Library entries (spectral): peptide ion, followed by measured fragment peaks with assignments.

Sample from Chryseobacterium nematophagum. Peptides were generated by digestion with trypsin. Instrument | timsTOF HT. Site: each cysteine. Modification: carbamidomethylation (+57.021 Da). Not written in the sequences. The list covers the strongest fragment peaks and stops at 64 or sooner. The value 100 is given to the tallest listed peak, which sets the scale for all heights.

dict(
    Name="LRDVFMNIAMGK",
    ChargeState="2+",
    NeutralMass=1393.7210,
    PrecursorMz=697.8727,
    productMz=[322.188, 335.176, 407.219, 481.266, 506.232, 518.289, 527.258, 530.783, 539.792, 574.772, 622.318, 631.363, 632.331, 633.344, 634.334, 641.330, 655.339, 657.333, 671.362, 673.305, 674.367, 675.300, 683.387, 689.292, 689.360, 689.374, 725.399, 762.399, 776.454, 803.371, 817.426, 855.468, 872.395, 876.444, 877.428, 890.403, 915.483, 925.467, 934.502, 943.569, 958.441, 958.476, 958.488, 961.465, 961.534, 989.525, 991.535, 1021.443, 1031.562, 1060.567, 1086.569, 1118.612, 1152.598, 1152.656, 1163.600, 1191.609, 1255.654, 1282.639, 1311.692, 1350.715, 1378.662, 1384.701, 1394.734, 1395.817],
    height=[3, 3, 1, 2, 2, 2, 2, 1, 2, 1, 1, 3, 2, 1, 1, 2, 2, 1, 2, 1, 2, 2, 2, 2, 2, 2, 1, 2, 3, 2, 2, 2, 2, 10, 1, 2, 1, 1, 2, 3, 1, 2, 1, 3, 2, 3, 1, 1, 2, 4, 1, 2, 1, 1, 1, 4, 1, 2, 3, 2, 1, 1, 100, 3],
    ion=["", "y3", "", "", "", "", "", "b9++", "", "", "", "b5", "y11-H2O++", "y6", "", "y11++", "", "", "", "", "", "", "", "", "precursor-NH3++", "", "", "b6", "", "", "", "", "", "b7", "", "", "", "", "", "", "", "", "", "", "a8", "b8", "", "", "", "b9", "", "", "", "", "", "b10", "", "", "", "", "", "", "precursor", ""]
)
Conf.: 99%